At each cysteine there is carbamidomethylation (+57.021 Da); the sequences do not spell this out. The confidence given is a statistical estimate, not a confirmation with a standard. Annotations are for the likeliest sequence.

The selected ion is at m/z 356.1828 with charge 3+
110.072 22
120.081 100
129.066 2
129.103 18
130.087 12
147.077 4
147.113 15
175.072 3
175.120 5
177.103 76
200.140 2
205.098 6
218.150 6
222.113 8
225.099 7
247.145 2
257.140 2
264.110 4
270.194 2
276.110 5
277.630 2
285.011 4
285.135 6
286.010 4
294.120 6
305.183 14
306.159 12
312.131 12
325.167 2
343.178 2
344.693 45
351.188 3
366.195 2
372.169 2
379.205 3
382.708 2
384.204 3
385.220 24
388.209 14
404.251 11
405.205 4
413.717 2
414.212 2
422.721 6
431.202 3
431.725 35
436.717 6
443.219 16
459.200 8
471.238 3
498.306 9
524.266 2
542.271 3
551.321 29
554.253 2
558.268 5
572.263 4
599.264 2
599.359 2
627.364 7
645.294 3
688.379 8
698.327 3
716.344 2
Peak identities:
y1: 147.113
y2: 218.150
y3: 305.183
y4: 404.251
y5: 551.321
y6: 688.379
y6++: 344.693
y7++: 388.209
y8++: 431.725
b2: 205.098
y1-H2O: 129.103
y1-NH3: 130.087
y2-H2O: 200.140
y7-H2O++: 379.205
y8-H2O++: 422.721
a2: 177.103
int SS-CO: 147.077
int SS: 175.072
int SH: 225.099
int FV: 247.145
int HF-CO: 257.140
int HF: 285.135
int SSH-H2O: 294.120
int SSH: 312.131
int SHF: 372.169
int HFV: 384.204
int FSSH: 459.200
int SHFV: 471.238
immonium H: 110.072
immonium F: 120.081
Ranked matches: {"GFSSHFVSAK": 0.99}
Monoisotopic mass: 1065.5243 Da; Cleavages seen: 8 of 9; Measured neutral mass: 1065.527 Da

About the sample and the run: Sample from Homo sapiens. Dissociation method: HCD.